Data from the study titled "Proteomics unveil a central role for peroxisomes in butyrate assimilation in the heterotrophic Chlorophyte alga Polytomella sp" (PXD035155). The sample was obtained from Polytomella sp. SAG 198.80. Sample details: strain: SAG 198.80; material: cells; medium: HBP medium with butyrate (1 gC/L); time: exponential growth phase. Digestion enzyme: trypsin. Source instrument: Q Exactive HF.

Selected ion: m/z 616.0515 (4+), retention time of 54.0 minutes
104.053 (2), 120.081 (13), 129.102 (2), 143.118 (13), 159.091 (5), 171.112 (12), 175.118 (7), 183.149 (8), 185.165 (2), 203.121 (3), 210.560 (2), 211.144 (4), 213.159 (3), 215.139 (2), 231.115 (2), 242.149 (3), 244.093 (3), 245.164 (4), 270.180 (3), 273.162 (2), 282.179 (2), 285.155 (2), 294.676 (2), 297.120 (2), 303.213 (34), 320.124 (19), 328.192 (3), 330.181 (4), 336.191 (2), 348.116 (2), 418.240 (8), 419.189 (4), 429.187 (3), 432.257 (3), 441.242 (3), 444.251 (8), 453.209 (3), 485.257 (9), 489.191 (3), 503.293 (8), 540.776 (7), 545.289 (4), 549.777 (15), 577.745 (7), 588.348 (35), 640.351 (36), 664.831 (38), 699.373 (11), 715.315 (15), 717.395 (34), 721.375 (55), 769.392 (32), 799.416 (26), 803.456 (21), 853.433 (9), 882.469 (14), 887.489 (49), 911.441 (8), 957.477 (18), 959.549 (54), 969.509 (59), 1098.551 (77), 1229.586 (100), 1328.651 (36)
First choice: DGFVMGEGAGVLVMESLEHAEKR (confidence 99%)
Modifications: none
Elemental formula: C105H169N29O35S2
Calculated mass: 2460.1777 Da
Precursor error: -0.3 ppm
Bond coverage: 15 of 22
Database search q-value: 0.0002
From protein: 3-oxoacyl-[acyl-carrier-protein] synthase (PPAR00522_LOCUS16765, A0A7S0V9B0)
Position in protein: 270-292
Order not shown by the fragments: D1-F3, M5-A9, G10-V11
Peak annotations: {"imm(M)": 104.053, "imm(F)": 120.081, "y1": 175.118, "internal VL-CO": 185.165, "internal VM-CO": 203.121, "internal VL": 213.159, "internal VM": 231.115, "internal GEG": 244.093, "internal GVL": 270.180, "internal GAGV": 285.155, "y2": 303.213, "b3": 320.124, "b4": 419.189, "y3": 432.257, "y8++": 485.257, "y4": 503.293, "y9-H2O++": 540.776, "y9++": 549.777, "y5": 640.351, "y11++": 664.831, "y12++": 721.375, "y6": 769.392, "y14++": 799.416, "y7": 882.469, "y8": 969.509, "y9": 1098.551, "y10": 1229.586, "y11": 1328.651}